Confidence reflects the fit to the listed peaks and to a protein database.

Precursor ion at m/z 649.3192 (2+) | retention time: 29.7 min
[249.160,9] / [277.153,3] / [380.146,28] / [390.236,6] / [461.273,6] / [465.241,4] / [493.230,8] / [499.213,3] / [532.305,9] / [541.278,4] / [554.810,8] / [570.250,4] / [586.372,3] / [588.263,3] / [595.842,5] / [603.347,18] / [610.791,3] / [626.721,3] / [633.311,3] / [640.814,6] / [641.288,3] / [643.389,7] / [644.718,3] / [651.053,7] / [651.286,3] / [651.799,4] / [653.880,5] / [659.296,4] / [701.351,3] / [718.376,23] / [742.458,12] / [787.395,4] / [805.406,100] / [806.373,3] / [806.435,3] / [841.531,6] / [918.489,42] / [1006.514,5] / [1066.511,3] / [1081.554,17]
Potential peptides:
- SEYISDAAATAAK (prob. 99%)
Formula: C55H88N14O22; Theoretical neutral mass: 1296.6198 Da; Precursor error: +3.1 ppm; Intensity explained: 71%; Bonds covered: 8 of 12; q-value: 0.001; Precursor neutral mass: 1296.624 Da; Residues the ladder does not order: S1-E2, T10-K13
Assigned peaks:
390.236 y4
461.273 y5
532.305 y6
603.347 y7
718.376 y8
805.406 y9
918.489 y10
1081.554 y11
541.278 y11++
380.146 b3
493.230 b4
701.351 y8-NH3
787.395 y9-H2O
249.160 internal YI-CO
277.153 internal YI

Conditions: Material from Adineta vaga was analysed. Experimental condition: material: whole animal soluble protein extract. Enzymatic digestion was performed using trypsin. The peptides were measured on timsTOF Pro.